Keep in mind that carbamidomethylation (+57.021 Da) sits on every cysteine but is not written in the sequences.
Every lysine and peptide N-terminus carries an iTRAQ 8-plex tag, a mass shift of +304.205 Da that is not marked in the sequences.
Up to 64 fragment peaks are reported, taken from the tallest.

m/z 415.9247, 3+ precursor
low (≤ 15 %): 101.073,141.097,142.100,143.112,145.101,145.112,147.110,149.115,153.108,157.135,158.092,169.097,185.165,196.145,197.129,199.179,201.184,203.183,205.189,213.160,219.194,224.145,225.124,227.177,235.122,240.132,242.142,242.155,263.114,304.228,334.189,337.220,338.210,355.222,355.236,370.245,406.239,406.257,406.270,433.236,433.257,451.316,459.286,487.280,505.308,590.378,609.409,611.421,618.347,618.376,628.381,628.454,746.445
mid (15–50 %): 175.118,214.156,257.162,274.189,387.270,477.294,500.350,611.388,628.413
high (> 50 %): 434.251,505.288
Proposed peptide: EAIQLIVR (firm)
Mods: only the fixed ones
Precursor mass error: -19.0 ppm
Intensity explained: 66%
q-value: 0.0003
Source protein: Phosphoglucomutase-1 (PGM1, A0ABI7YCI6)
Location: 69-76
Organism: Felis catus
Stretches of unproven order: none
Peak assignments: 158.092 -> y1-NH3, 175.118 -> y1, 185.165 -> IV-CO internal, 199.179 -> LI-CO internal, 213.160 -> IV internal, 227.177 -> LI internal, 257.162 -> y2-NH3, 274.189 -> y2, 370.245 -> y3-NH3, 387.270 -> y3, 406.257 -> a1, 434.251 -> b1, 477.294 -> a2, 487.280 -> b2-H2O, 500.350 -> y4, 505.288 -> b2, 590.378 -> a3, 611.388 -> y5-NH3, 618.376 -> b3, 628.413 -> y5, 746.445 -> b4

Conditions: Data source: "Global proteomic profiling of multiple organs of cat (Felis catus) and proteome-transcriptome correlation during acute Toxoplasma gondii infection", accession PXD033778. The origin of the sample is Felis catus. Cats were orally infected with Toxoplasma gondii PRU cysts or given PBS, and six organs were harvested on day 7 post-infection. iTRAQ 8-plex proteomics compared infected and control cats in each organ. Sample conditions: time: 7 days post-infection. The protease here was trypsin. MS used: TripleTOF 5600.